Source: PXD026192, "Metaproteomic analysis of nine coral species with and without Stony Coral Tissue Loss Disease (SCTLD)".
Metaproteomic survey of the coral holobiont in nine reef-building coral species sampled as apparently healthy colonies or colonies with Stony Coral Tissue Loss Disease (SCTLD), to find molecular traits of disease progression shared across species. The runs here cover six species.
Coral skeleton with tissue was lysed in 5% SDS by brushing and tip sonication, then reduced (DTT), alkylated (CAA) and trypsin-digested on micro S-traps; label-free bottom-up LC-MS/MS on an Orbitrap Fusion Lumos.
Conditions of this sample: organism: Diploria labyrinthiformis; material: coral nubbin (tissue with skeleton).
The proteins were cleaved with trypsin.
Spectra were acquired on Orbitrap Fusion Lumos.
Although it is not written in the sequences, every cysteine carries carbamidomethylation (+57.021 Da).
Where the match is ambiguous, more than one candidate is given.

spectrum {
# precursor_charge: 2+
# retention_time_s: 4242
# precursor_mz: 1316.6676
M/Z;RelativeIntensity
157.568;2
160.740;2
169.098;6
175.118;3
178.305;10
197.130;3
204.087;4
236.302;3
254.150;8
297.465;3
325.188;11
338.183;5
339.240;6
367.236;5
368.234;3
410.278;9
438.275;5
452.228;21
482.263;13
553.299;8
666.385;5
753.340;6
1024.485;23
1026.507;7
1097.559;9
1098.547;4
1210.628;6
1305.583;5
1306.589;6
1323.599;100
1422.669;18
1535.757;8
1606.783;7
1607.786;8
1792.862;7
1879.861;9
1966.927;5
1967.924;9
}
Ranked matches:
  SCVPVYKALM(ox)EAGIEFGVVNGGYR | uncertain
  QAPGKALEWLGGICGGGSTSFNPSLK | outside chance
The fragments do not clearly separate these candidates.
Measured neutral mass: 2631.321 Da
Assigned peaks (top candidate): 175.12 y1 | 338.18 y2 | 452.23 y4 | 1097.56 y10 | 1210.63 y11 | 1422.67 b13 | 1535.76 b14 | 1967.92 b18